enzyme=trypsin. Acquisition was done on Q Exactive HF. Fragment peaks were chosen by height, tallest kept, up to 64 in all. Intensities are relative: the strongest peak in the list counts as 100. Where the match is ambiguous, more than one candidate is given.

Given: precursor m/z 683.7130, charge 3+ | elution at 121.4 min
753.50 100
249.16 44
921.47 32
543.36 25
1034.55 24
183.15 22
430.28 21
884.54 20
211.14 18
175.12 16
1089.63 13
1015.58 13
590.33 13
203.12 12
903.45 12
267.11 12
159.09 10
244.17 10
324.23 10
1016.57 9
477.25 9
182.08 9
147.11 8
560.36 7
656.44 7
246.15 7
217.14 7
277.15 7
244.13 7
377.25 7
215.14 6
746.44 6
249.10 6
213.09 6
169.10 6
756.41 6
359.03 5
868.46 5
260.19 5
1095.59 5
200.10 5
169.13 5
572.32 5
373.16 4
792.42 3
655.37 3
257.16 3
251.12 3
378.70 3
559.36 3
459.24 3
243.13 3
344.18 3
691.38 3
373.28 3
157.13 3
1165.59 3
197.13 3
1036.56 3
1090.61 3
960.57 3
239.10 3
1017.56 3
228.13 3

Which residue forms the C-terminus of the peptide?
Arginine (R).

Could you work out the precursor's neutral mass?
Using (m/z − 1.00728) × 3, the mass is 2048.117 Da.

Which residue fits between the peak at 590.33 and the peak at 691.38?
Gap 101.05: threonine (T), residue mass 101.05.

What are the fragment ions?
175.12: y1, 430.28: y4, 543.36: y5, 656.44: y6, 753.50: y7, 377.25: y7++, 884.54: y8, 1015.58: y9, 267.11: b2, 477.25: b4, 590.33: b5, 691.38: b6, 792.42: b7, 921.47: b8, 1034.55: b9, 1165.59: b10, 257.16: y2-NH3, 249.10: b2-H2O, 459.24: b4-H2O, 572.32: b5-H2O, 903.45: b8-H2O, 183.15: int. PL-CO, 197.13: int. IT-H2O, 211.14: int. PL, 215.14: int. IT, 243.13: int. EL, 324.23: int. PLI, 344.18: int. TEL, 655.37: int. PLITTE

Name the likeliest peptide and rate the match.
{"EHPLITTELMMPILGVVR": 0.99}

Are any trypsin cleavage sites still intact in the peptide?
No, none.

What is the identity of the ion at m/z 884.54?
m/z 884.54 is assigned as y8, that is, the last 8 residues (MPILGVVR), charge 1+.

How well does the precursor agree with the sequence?
The m/z should be 683.7127 in theory, so the error is +0.5 ppm.

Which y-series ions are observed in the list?
y1, y4, y5, y6, y7, y8 and y9.